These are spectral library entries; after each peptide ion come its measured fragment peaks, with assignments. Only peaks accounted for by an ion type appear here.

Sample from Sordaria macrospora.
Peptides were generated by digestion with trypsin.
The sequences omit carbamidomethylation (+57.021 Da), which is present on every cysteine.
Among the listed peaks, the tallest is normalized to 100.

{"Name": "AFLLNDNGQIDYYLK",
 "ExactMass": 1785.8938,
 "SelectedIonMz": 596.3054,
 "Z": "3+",
 "mz": [129.103, 130.086, 136.076, 147.113, 191.118, 219.112, 260.197, 332.197, 401.141, 423.262, 442.160, 586.325, 701.350, 814.430],
 "int": [11, 9, 47, 28, 100, 88, 31, 38, 6, 9, 9, 38, 83, 56],
 "annotation": ["y_1-H2O+", "y_1-NH3+", "imm(Y)", "y_1+", "a_2+", "b_2+", "y_2+", "b_3+", "NDNG internal", "y_3+", "DYY internal", "y_4+", "y_5+", "y_6+"]}
Match probability: 0.99

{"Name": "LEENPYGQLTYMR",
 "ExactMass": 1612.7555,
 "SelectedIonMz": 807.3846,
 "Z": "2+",
 "mz": [136.076, 175.119, 215.139, 216.098, 226.082, 233.128, 241.082, 243.134, 244.093, 259.094, 261.123, 306.159, 355.126, 372.177, 373.135, 446.202, 468.208, 469.225, 486.215, 559.286, 564.779, 566.248, 570.272, 683.354, 811.411, 851.406, 868.435, 1014.466, 1031.497, 1111.514, 1128.551, 1242.594, 1354.611, 1371.634],
 "int": [7, 7, 22, 2, 5, 8, 4, 28, 5, 3, 3, 3, 3, 8, 3, 2, 1, 9, 6, 1, 15, 2, 14, 13, 10, 3, 49, 1, 24, 5, 100, 19, 1, 17],
 "annotation": ["imm(Y)", "y_1+", "a_2+", "EN-CO internal", "EN-H2O internal", "PY-CO internal", "EE-H2O internal", "b_2+", "EN internal", "EE internal", "PY internal", "y_2+", "EEN-H2O internal", "b_3+", "EEN internal", "PYGQ internal", "b_4-H2O+", "y_3+", "b_4+", "PYGQL internal", "y_9++", "b_5-NH3+", "y_4+", "y_5+", "y_6+", "y_7-NH3+", "y_7+", "y_8-NH3+", "y_8+", "y_9-NH3+", "y_9+", "y_10+", "y_11-NH3+", "y_11+"]}
Match probability: 0.99

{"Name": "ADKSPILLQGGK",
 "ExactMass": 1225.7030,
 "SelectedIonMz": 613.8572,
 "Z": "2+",
 "mz": [86.097, 101.071, 129.102, 147.112, 159.076, 183.148, 187.071, 198.123, 204.133, 211.143, 216.134, 244.129, 261.155, 297.154, 298.175, 313.151, 315.165, 324.226, 331.160, 356.191, 371.203, 372.186, 384.187, 389.212, 402.197, 411.261, 413.260, 437.311, 502.297, 520.824, 565.368, 578.341, 604.853, 697.419, 725.415, 728.468, 825.517, 894.529, 912.549, 1040.640],
 "int": [3, 2, 75, 4, 3, 3, 3, 3, 2, 3, 4, 8, 9, 11, 3, 3, 11, 7, 3, 2, 5, 7, 14, 13, 31, 4, 6, 3, 15, 5, 5, 1, 4, 1, 1, 5, 100, 8, 48, 3],
 "annotation": ["imm(L/I)", "imm(Q)", "y_1-H2O+", "y_1+", "a_2+", "PI-CO internal", "b_2+", "KS-H2O internal", "y_2+", "PI internal", "KS internal", "y_3-NH3+", "y_3+", "b_3-H2O+", "SPI internal", "DKS-H2O internal", "b_3+", "PIL internal", "DKS internal", "LQGG internal", "y_4-H2O+", "y_4-NH3+", "b_4-H2O+", "y_4+", "b_4+", "SPIL internal", "y_8++", "PILL internal", "y_5+", "y_10++", "PILLQ internal", "y_11++", "precursor-H2O++", "a_7+", "b_7+", "y_7+", "y_8+", "y_9-H2O+", "y_9+", "y_10+"]}
Match probability: 0.99

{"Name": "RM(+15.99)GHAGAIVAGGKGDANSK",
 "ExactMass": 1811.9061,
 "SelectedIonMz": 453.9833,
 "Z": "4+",
 "mz": [129.102, 130.086, 186.124, 234.144, 242.150, 249.615, 313.645, 405.703, 419.224, 470.227, 498.223, 591.274, 633.318, 697.315, 833.399, 904.442, 1003.514],
 "int": [96, 7, 9, 13, 8, 32, 37, 15, 11, 68, 33, 76, 11, 100, 21, 35, 27],
 "annotation": ["y_1-H2O+", "y_1-NH3+", "GK internal", "y_2+", "GAI internal", "b_4++", "b_6++", "b_8++", "y_4+", "a_4+", "b_4+", "y_6+", "b_7-CH4SO+", "b_7+", "y_9+", "y_10+", "y_11+"]}
Match probability: 0.99

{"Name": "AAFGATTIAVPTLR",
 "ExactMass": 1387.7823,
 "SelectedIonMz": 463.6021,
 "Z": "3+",
 "mz": [120.081, 143.081, 143.118, 171.112, 175.119, 181.097, 199.108, 205.096, 271.177, 276.134, 288.204, 347.171, 389.251, 390.213, 418.208, 468.291, 469.276, 486.304, 501.247, 585.372, 602.294, 620.302, 656.409, 715.375, 769.493, 786.413, 870.541, 971.592],
 "int": [10, 7, 2, 2, 7, 1, 2, 2, 2, 3, 2, 3, 8, 2, 3, 4, 6, 100, 3, 14, 7, 3, 31, 6, 5, 3, 3, 1],
 "annotation": ["imm(F)", "b_2+", "AV-CO internal", "AV internal", "y_1+", "PT-H2O internal", "PT internal", "FG internal", "y_2-NH3+", "AFG internal", "y_2+", "b_4+", "y_3+", "a_5+", "b_5+", "y_4-H2O+", "y_4-NH3+", "y_4+", "b_6-H2O+", "y_5+", "b_7-H2O+", "b_7+", "y_6+", "b_8-H2O+", "y_7+", "b_9-H2O+", "y_8+", "y_9+"]}
Match probability: 0.99

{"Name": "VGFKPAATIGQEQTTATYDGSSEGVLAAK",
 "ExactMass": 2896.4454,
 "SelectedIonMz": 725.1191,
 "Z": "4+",
 "mz": [217.083, 218.150, 237.123, 240.099, 240.134, 251.102, 258.110, 265.119, 276.171, 279.097, 289.186, 299.173, 315.131, 377.717, 380.146, 402.271, 432.265, 471.775, 501.340, 558.361, 600.340, 669.388, 671.390, 687.406, 754.425, 756.396, 772.434, 774.436, 842.440, 843.473, 861.473, 867.503, 885.513, 918.485, 942.528, 1015.498, 1033.522, 1070.592, 1178.562, 1196.571, 1199.633, 1279.616, 1297.622, 1350.636, 1368.644, 1469.690],
 "int": [5, 22, 15, 4, 6, 4, 7, 5, 5, 13, 34, 5, 4, 4, 14, 30, 7, 4, 9, 74, 8, 5, 32, 41, 38, 8, 100, 71, 4, 4, 19, 5, 55, 80, 16, 15, 58, 10, 9, 32, 6, 5, 17, 5, 5, 4],
 "annotation": ["SE internal", "y_2+", "TY-CO internal", "QE-H2O internal", "PAA internal", "YD-CO internal", "QE internal", "TY internal", "a_3+", "YD internal", "y_3+", "IGQ internal", "GQE internal", "b_8-H2O++", "TYD internal", "y_4+", "b_4+", "b_10++", "y_5+", "y_6+", "b_6+", "y_7-H2O+", "b_7+", "y_7+", "b_8-H2O+", "b_15-H2O++", "b_8+", "y_8+", "b_17-H2O++", "y_9-H2O+", "y_9+", "b_9-H2O+", "b_9+", "y_10+", "b_10+", "y_11-H2O+", "y_11+", "b_11+", "y_12-H2O+", "y_12+", "b_12+", "y_13-H2O+", "y_13+", "y_14-H2O+", "y_14+", "y_15+"]}
Match probability: 0.99